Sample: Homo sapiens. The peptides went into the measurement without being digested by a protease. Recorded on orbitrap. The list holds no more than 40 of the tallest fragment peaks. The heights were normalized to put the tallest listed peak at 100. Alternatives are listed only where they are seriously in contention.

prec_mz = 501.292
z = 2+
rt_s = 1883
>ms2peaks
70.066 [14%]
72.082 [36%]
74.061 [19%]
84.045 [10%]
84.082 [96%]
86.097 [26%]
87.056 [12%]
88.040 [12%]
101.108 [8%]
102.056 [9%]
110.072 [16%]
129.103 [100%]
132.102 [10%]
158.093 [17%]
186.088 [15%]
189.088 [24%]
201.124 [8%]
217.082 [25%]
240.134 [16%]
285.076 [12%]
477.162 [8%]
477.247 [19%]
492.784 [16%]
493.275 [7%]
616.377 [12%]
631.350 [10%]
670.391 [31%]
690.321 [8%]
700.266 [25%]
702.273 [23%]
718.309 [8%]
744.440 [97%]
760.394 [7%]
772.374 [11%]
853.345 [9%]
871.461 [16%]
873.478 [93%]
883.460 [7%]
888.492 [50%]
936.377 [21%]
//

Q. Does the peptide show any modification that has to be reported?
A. No, none to report.

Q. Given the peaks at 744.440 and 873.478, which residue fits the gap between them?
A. The peaks are 129.038 apart, matching glutamate (E) with residue mass 129.043.

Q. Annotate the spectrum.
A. 132.102 is y1, 616.377 is y5, 744.440 is y7, 873.478 is y8, 670.391 is y6-NH3, 240.134 is b2-H2O, 101.108 is a1, 492.784 is prec-NH3++, 74.061 is immonium T, 84.045 is immonium E-H2O, 84.082 is immonium K-NH3, 86.097 is immonium L/I, 87.056 is immonium N, 102.056 is immonium E

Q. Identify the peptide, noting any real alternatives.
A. KEGATIRNI (confident)

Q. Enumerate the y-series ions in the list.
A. y1, y5, y7 and y8.

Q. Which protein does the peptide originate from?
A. Insulin-like growth factor 2 mRNA-binding protein 1 (IGF2BP1, Q9NZI8), residues 213 to 221; it is shared, with other genes numbering 1.

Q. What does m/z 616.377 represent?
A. Ion: y5. m/z: 616.377. Corresponds to the last 5 residues (TIRNI), charge 1+.